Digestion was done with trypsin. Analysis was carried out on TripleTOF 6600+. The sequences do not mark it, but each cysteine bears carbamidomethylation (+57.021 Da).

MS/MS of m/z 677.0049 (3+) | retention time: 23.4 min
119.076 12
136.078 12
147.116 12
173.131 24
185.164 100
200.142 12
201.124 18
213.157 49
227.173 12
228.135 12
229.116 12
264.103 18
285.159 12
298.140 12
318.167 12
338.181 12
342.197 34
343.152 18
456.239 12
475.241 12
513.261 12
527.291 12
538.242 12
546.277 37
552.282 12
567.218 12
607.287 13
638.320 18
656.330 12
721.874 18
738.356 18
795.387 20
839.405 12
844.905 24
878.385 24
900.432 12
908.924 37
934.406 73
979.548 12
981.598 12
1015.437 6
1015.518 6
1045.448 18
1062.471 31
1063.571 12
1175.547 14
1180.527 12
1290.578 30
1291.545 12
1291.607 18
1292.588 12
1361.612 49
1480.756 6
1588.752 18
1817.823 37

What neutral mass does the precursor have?
Result 2027.993 Da; calc: (m/z − 1.00728) × 3.

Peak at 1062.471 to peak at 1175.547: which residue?
The match is leucine or isoleucine (L/I): gap 113.076, residue mass 113.084.

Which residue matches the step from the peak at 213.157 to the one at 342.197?
Measured gap 129.040 versus residue mass 129.043: a match to glutamate (E).

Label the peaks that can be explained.
338.181 -> y2 +YR; 546.277 -> y4 +HA; 934.406 -> y8; 1062.471 -> y9 +Q; 1175.547 -> y10 +L; 1290.578 -> y11 +D; 1361.612 -> y12 +A; 1588.752 -> y14 +NL; 908.924 -> y16^2 +EV; 213.157 -> b2 +VI; 342.197 -> b3 +E; 1045.448 -> y9-NH3; 185.164 -> a2; 200.142 -> internal-NL-CO; 228.135 -> internal-NL; 136.078 -> imm. Y

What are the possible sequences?
VIEVNLADLQGSEDHAYR - 0.99

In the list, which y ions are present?
y2, y4, y8, y9, y10, y11, y12, y14 and y16.